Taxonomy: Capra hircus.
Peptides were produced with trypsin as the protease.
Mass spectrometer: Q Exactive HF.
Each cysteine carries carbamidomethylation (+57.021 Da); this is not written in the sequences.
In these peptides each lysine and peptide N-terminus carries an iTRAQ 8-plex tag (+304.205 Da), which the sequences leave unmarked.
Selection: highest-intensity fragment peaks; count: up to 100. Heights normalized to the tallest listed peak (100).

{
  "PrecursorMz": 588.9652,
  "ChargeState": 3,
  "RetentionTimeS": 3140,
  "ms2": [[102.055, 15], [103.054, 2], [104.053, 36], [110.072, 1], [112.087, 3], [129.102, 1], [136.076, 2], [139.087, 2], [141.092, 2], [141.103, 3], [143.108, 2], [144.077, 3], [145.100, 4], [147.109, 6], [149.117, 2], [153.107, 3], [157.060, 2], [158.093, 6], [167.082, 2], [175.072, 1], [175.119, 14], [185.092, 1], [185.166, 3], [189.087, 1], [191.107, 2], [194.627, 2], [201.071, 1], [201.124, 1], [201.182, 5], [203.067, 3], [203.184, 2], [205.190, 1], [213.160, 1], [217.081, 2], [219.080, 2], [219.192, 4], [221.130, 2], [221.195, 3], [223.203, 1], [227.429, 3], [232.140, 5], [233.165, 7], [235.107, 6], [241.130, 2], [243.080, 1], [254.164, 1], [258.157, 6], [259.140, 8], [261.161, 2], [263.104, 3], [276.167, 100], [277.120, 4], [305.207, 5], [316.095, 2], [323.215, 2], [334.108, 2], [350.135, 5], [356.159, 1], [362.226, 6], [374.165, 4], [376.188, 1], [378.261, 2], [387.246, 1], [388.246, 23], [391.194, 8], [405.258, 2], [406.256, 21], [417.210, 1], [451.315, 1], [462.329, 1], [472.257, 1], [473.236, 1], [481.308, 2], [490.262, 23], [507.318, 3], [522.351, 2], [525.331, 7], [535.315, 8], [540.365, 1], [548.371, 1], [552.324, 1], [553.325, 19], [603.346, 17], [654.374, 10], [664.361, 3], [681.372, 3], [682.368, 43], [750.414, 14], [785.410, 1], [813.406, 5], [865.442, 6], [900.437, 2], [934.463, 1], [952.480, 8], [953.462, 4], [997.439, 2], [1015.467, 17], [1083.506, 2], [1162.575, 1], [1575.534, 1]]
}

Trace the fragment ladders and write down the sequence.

The precursor sits at m/z 588.9652 with charge 3+, so the neutral mass is 1763.874 Da.

y ladder, read from the C-terminal end, beginning with water plus a proton (19.018):
y1 175.119: +156.101 = R
y2 276.167: +101.048 = T
y3 391.194: +115.027 = D
y4 490.262: +99.068 = V
y5 603.346: +113.084 = L/I
y6 750.414: +147.068 = F
y7 865.442: +115.028 = D
y8 952.480: +87.038 = S
y9 1083.506: +131.026 = M
From the final y ion to the full peptide (MH+): 681.38 = residues left unassigned

b-ion ladder, read starting at the N-terminus, from a single proton (1.007):
b1 406.256: +405.249 = T with the terminal +304.21
b2 553.325: +147.069 = F
b3 682.368: +129.043 = E
b4 813.406: +131.038 = M
b5 900.437: +87.031 = S
b6 1015.467: +115.030 = D

TFEMSDFIVDTR, calculated mass 1763.871 Da, is the peptide that was matched. The mass differences alone cannot distinguish L from I.

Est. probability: 0.99
Identified fragments: imm E at 102.055, imm M at 104.053, imm R-NH3 at 112.087, y1-NH3 at 158.093, internal SD-CO at 175.072, y1 at 175.119, internal IV-CO at 185.166, internal DT-CO at 189.087, internal MS-H2O at 201.071, internal SD at 203.067, internal IV at 213.160, internal DT at 217.081, internal MS at 219.080, internal FI-CO at 233.165, internal DF-CO at 235.107, y2-H2O at 258.157, y2-NH3 at 259.140, internal FI at 261.161, internal DF at 263.104, y2 at 276.167, internal FE at 277.120, internal MSD-H2O at 316.095, internal MSD at 334.108, internal SDF at 350.135, y3-NH3 at 374.165, internal DFI at 376.188, a1 at 378.261, y3 at 391.194, b1 at 406.256, y4-H2O at 472.257, y4-NH3 at 473.236, y4 at 490.262, a2 at 525.331, b2-H2O at 535.315, b2 at 553.325, y5 at 603.346, a3 at 654.374, b3-H2O at 664.361, b3 at 682.368, y6 at 750.414, b4 at 813.406, y7 at 865.442, b5 at 900.437, y8-H2O at 934.463, y8 at 952.480, b6 at 1015.467, y9 at 1083.506